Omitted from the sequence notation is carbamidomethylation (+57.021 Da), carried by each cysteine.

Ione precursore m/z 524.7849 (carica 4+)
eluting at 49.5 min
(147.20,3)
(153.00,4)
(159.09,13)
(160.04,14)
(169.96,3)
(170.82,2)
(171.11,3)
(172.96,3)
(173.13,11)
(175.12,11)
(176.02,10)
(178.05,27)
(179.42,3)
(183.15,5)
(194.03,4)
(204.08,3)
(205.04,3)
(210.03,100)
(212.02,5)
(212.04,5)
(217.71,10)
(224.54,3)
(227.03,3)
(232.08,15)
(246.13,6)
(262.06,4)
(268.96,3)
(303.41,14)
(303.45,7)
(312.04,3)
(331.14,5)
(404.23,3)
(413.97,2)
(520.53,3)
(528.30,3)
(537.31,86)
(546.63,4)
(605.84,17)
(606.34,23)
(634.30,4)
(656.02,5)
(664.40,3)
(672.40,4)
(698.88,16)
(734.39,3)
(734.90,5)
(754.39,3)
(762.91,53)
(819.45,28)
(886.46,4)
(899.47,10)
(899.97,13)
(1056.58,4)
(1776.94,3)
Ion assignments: 175.12 (y1 +R), 537.31 (y10++), 605.84 (y11++ +H), 404.23 (y11+++), 698.88 (y12++ +W), 734.39 (y13++ +A), 762.91 (y14++ +G), 819.45 (y15++ +I), 546.63 (y15+++), 899.47 (y16++ +C), 886.46 (b8), 1056.58 (y10-NH3), 528.30 (y10-H2O++), 754.39 (y14-NH3++), 520.53 (prec-NH3++++), 171.11 (VA internal), 204.08 (AC-CO internal), 232.08 (AC internal), 331.14 (VAC internal), 159.09 (W immonium), 606.34 (y11++ M+1), 899.97 (y16++ M+1)
Candidate peptides:
1) KVACIGAWHPSRVSTTVAR, probability 0.90
Mods: only the fixed ones
Monoisotopic mass: 2095.1109 Da
Mass error: -0.2 ppm
Share of listed intensity explained: 53%
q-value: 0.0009
Protein: Uncharacterized protein, isoform A (Dvir\GJ23255, B4LZI6)
Measured neutral mass: 2095.110 Da
Order not fixed by the main ion series: K1-A3, P10-A18

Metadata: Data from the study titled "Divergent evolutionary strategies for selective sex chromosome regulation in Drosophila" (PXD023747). Sample: Drosophila virilis. Conditions of this sample: treatment: FLAG-only control pull-down; extract: anti-FLAG affinity purification, on-bead tryptic digest. Enzyme: trypsin. Mass spectrometer: Q Exactive HF. Fragmentation method: HCD.